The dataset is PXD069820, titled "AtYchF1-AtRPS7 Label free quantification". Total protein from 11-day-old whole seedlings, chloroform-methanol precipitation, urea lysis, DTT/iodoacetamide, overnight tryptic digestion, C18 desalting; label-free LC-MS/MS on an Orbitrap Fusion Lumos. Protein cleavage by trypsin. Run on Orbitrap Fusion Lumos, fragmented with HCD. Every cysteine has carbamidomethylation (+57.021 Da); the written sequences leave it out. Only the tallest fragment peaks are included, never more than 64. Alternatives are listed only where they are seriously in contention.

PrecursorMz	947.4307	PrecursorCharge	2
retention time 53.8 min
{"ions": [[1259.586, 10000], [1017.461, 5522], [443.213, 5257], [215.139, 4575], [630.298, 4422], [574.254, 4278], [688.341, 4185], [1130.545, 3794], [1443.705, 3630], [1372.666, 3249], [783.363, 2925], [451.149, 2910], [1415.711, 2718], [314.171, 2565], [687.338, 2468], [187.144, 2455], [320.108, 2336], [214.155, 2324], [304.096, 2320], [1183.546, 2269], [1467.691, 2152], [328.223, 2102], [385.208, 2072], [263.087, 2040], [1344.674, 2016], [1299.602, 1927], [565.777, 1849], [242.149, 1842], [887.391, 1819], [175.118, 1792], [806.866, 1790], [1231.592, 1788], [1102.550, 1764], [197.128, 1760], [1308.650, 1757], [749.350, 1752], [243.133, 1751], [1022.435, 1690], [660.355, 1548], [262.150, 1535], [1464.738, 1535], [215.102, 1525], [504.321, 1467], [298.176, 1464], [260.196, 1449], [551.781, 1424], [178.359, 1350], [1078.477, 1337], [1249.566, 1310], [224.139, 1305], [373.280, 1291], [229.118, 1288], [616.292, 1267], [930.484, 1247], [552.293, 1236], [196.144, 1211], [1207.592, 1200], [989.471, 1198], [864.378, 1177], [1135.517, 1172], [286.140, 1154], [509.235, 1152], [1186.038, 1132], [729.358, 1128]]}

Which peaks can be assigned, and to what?
263.087 [y(2) +DE], 320.108 [y(3) +G], 451.149 [y(4) +M], 783.363 [b(7)], 1017.461 [b(9) +YA], 509.235 [b(9) 2+], 1130.545 [b(10) +L], 565.777 [b(10) 2+], 1259.586 [b(11) +E], 630.298 [b(11) 2+], 1372.666 [b(12) +L], 1443.705 [b(13) +A], 989.471 [a(9)], 1102.550 [a(10)], 1231.592 [a(11)], 1344.674 [a(12)], 1415.711 [a(13)], 304.096 [int. MGD], 314.171 [int. ALE]

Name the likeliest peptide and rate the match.
GPIERDDYALELAMGDE (prob. 0.99)

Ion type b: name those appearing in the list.
b7, b9, b10, b11, b12 and b13.